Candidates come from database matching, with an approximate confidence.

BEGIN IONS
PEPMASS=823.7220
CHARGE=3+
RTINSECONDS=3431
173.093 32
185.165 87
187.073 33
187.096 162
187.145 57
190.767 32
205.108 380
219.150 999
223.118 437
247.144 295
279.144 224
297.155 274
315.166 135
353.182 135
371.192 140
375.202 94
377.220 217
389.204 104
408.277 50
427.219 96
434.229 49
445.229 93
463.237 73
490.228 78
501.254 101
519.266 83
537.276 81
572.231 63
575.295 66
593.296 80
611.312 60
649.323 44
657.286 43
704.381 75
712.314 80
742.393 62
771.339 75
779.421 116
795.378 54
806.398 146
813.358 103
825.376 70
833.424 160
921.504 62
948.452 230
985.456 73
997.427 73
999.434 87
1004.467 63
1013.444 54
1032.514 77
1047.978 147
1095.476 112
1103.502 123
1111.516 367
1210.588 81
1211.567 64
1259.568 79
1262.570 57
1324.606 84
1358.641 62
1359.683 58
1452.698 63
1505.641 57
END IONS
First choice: FVQDLYNHQNVYDENNVVMK, 99%
Formula: C109H161N29O35S; Calculated monoisotopic mass: 2468.1431 Da; Precursor mass error: +0.4 ppm; Share of listed intensity explained: 41%; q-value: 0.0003; Source protein: Protein CINCH (PF3D7_0407800, Q9U0K8); Residues: 298-317; Measured neutral mass: 2468.144 Da
Annotation:
| m/z | ion |
|---|---|
| 219.150 | a(2) |
| 247.144 | b(2) |
| 375.202 | b(3) |
| 377.220 | y(3) |
| 490.228 | b(4) |
| 704.381 | y(6) |
| 795.378 | y(13)++ |
| 833.424 | y(7) |
| 948.452 | y(8) |
| 997.427 | b(16)++ |
| 1047.978 | y(17)++ |
| 1103.502 | y(18)-NH3++ |
| 1111.516 | y(9) |
| 1210.588 | y(10) |
| 1259.568 | b(10) |
| 1324.606 | y(11) |
| 1358.641 | b(11) |
| 1452.698 | y(12) |

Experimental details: Material from Plasmodium falciparum 3D7 was analysed. The sample: strain: 3D7. Cleaved with trypsin. Spectra were acquired by HCD fragmentation; the instrument was Q Exactive HF-X.